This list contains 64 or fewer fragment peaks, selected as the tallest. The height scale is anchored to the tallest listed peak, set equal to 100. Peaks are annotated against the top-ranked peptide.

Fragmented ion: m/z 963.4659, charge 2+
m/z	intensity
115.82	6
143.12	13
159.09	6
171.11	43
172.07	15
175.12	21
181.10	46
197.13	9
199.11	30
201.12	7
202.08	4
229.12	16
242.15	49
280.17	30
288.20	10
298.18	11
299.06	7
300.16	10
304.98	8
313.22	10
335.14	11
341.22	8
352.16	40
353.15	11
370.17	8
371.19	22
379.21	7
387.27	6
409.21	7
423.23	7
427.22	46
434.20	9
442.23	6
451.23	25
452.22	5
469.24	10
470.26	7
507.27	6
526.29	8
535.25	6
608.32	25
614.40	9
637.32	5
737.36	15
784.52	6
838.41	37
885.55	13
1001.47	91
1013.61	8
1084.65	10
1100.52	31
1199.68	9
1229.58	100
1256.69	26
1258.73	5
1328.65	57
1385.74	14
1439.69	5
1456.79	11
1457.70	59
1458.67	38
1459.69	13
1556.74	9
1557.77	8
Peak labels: y(1) at 175.12; y(3) at 379.21; y(5) at 507.27; y(6) at 608.32; y(7) at 737.36; y(8) at 838.41; y(9) at 1001.47; y(10) at 1100.52; y(11) at 1229.58; y(12) at 1328.65; y(13) at 1457.70; y(14) at 1556.74; b(2) at 172.07; b(4) at 370.17; b(5) at 469.24; y(13)-H2O at 1439.69; b(4)-H2O at 352.16; b(4)-NH3 at 353.15; b(5)-H2O at 451.23; b(5)-NH3 at 452.22; b(14)-H2O at 1458.67; int PT-CO at 171.11; int PT-H2O at 181.10; int PT at 199.11; int TV at 201.12; int VE at 229.12; int PTV-H2O at 280.17; int PTV at 298.18; int PTVE at 427.22; int PTVEV at 526.29
Proposed peptides:
1. GNPTVEVEVYTETGAFGR (high, 99%)
Mods: none | Calculated monoisotopic mass: 1924.9167 Da | Mass error: +0.3 ppm | Matched intensity: 70% | Backbone bonds with an ion: 13 of 17 | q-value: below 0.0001 | Residues the ladder does not order: G1-N2, P3-T4, G14-A15, F16-G17

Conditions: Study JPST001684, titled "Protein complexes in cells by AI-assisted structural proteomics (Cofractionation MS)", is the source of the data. Source species: Bacillus subtilis subsp. subtilis str. 168. Experimental condition: strain: 168. The peptides come from proteins digested with trypsin. Measurements were performed with Q Exactive as the instrument.